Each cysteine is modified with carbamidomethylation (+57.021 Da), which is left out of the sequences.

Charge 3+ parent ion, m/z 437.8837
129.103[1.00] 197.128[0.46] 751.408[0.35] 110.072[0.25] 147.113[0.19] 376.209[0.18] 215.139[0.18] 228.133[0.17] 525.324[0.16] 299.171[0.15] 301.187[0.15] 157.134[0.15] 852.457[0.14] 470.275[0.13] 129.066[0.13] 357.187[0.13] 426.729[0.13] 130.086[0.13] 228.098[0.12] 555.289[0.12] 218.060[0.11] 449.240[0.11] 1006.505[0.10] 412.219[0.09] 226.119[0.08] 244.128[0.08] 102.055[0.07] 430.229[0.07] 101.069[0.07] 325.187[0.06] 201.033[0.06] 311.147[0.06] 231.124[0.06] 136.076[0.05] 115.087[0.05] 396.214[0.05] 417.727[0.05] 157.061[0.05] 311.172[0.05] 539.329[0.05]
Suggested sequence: EIGCTPEHLQK (prob. 90%)
Modifications: only the fixed ones | Mass error: +0.3 ppm | Matched intensity: 46% | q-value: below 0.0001 | From protein: fumarate reductase (NADH) (SMACR_05782, A0A8S8ZKZ3)
Annotated peaks:
129.10 → y1-H2O
751.41 → y6
110.07 → imm H
147.11 → y1
376.21 → y6^2
215.14 → a2
852.46 → y7
426.73 → y7^2
130.09 → y1-NH3
102.06 → a1
417.73 → y7-H2O^2

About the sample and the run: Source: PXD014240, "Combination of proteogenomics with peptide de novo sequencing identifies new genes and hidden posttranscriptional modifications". The origin of the sample is Sordaria macrospora. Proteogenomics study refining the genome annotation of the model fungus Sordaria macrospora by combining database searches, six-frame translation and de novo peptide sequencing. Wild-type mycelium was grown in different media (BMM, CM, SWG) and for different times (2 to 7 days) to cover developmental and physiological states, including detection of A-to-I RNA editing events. The sample: strain: R19027 (wild type); genotype: wild type; genome: PRJNA391581; material: mycelium; time: 7 days; medium: BMM liquid medium; method: trypsin digestion, pH 8. Proteolysis was carried out with trypsin.